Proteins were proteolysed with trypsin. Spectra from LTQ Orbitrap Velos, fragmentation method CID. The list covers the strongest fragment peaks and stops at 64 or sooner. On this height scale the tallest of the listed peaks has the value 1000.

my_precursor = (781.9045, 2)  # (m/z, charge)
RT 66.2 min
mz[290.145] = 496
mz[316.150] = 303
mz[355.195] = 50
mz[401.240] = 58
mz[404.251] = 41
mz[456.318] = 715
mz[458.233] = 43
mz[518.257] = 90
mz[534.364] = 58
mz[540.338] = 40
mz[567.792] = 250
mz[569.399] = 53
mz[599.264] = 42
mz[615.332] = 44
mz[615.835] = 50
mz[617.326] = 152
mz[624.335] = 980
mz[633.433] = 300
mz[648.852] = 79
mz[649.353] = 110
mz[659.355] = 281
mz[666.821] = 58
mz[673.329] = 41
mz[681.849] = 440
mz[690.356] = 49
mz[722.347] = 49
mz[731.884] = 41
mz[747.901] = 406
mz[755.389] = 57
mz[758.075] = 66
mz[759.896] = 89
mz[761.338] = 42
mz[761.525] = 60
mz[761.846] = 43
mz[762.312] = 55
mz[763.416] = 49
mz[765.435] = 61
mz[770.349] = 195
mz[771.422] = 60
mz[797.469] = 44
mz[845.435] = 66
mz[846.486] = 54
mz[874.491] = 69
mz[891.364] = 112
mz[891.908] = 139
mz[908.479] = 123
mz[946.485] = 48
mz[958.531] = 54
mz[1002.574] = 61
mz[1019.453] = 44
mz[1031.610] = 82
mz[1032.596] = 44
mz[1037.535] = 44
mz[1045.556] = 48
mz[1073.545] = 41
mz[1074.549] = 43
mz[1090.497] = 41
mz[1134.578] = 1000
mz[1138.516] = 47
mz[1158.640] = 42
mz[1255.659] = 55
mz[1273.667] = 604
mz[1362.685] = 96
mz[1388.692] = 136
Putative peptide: TVDLPEKYVLDDR [0.99]
PTMs: none
Formula: C69H111N17O24
Monoisotopic mass: 1561.7988 Da
Precursor mass error: -2.8 ppm
Matched intensity: 55%
Backbone bonds with an ion: 10 of 12
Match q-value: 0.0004
Observed mass: 1561.794 Da
Order not shown by the fragments: T1-V2, K7-Y8
Ion assignments:
mz[290.145] = 496 [y2]
mz[316.150] = 303 [b3]
mz[355.195] = 50 [int. PEK]
mz[401.240] = 58 [?]
mz[404.251] = 41 [?]
mz[456.318] = 715 [?]
mz[458.233] = 43 [?]
mz[518.257] = 90 [y4]
mz[534.364] = 58 [?]
mz[540.338] = 40 [?]
mz[567.792] = 250 [y9(2+)]
mz[569.399] = 53 [?]
mz[599.264] = 42 [?]
mz[615.332] = 44 [y10-H2O(2+)]
mz[615.835] = 50 [y10-H2O(2+) 13C]
mz[617.326] = 152 [y5]
mz[624.335] = 980 [y10(2+)]
mz[633.433] = 300 [?]
mz[648.852] = 79 [?]
mz[649.353] = 110 [?]
mz[659.355] = 281 [?]
mz[666.821] = 58 [?]
mz[673.329] = 41 [y11-NH3(2+)]
mz[681.849] = 440 [y11(2+)]
mz[690.356] = 49 [?]
mz[722.347] = 49 [?]
mz[731.884] = 41 [?]
mz[747.901] = 406 [?]
mz[755.389] = 57 [?]
mz[758.075] = 66 [?]
mz[759.896] = 89 [?]
mz[761.338] = 42 [?]
mz[761.525] = 60 [?]
mz[761.846] = 43 [?]
mz[762.312] = 55 [?]
mz[763.416] = 49 [?]
mz[765.435] = 61 [?]
mz[770.349] = 195 [?]
mz[771.422] = 60 [?]
mz[797.469] = 44 [?]
mz[845.435] = 66 [?]
mz[846.486] = 54 [?]
mz[874.491] = 69 [?]
mz[891.364] = 112 [?]
mz[891.908] = 139 [?]
mz[908.479] = 123 [y7]
mz[946.485] = 48 [b8]
mz[958.531] = 54 [?]
mz[1002.574] = 61 [?]
mz[1019.453] = 44 [?]
mz[1031.610] = 82 [?]
mz[1032.596] = 44 [?]
mz[1037.535] = 44 [y8]
mz[1045.556] = 48 [b9]
mz[1073.545] = 41 [?]
mz[1074.549] = 43 [?]
mz[1090.497] = 41 [?]
mz[1134.578] = 1000 [y9]
mz[1138.516] = 47 [?]
mz[1158.640] = 42 [b10]
mz[1255.659] = 55 [b11-H2O]
mz[1273.667] = 604 [b11]
mz[1362.685] = 96 [y11]
mz[1388.692] = 136 [b12]